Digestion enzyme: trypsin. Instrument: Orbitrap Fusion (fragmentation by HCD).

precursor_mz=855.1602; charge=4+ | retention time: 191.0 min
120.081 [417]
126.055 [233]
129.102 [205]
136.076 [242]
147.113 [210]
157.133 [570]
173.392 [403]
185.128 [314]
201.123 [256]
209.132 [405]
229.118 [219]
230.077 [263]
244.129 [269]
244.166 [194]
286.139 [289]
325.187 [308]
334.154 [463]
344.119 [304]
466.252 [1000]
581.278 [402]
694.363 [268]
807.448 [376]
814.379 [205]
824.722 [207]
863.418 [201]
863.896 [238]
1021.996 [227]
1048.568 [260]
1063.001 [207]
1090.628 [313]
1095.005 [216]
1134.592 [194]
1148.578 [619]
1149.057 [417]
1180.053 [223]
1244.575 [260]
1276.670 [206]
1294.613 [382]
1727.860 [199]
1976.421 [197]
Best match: ALNDNFGVVEGLM(ox)TTIHAYTGDQM(ox)ILDGPHR [low, 45%]; alternatively ALNDNFGVVEGLM(ox)TTIHAYTGDQM(ox)LLDGPHR [low, 45%]
Measured neutral mass: 3416.612 Da
Peak annotations, taking the likeliest candidate: y4 at 466.25 | a2 at 157.13 | imm F at 120.08 | y5 at 581.28 | y7 at 807.45 | b2 at 185.13 | int. NDN at 344.12 | int. VEG at 286.14 | y6 at 694.36 | y22 2+ at 1244.58 | imm Y at 136.08 | y15 2+ at 863.90 | y21 2+ at 1180.05 | y19 2+ at 1095.01 | y19-CH4SO 2+ at 1063.00 | b8-NH3 at 814.38